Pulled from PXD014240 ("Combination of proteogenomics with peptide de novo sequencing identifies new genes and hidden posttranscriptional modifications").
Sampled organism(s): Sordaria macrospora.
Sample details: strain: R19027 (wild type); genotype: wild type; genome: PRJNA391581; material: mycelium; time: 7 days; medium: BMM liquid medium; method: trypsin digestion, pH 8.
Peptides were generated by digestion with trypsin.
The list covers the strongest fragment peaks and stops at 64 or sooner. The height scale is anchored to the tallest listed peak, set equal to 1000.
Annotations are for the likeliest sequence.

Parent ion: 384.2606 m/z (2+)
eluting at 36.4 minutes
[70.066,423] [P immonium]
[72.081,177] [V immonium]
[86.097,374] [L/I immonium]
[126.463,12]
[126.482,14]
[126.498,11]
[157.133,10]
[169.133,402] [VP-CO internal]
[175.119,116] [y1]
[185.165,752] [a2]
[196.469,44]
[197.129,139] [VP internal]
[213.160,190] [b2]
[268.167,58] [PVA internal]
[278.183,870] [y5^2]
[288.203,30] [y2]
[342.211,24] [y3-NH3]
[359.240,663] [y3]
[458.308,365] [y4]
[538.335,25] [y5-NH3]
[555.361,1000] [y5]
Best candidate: LVPVALR
Confidence: 99%
Close rivals: none
Molecular formula: C36H66N10O8
Theoretical neutral mass: 766.5065 Da
Matched intensity: 98%
Measured neutral mass: 766.507 Da
Order not shown by the fragments: L1-V2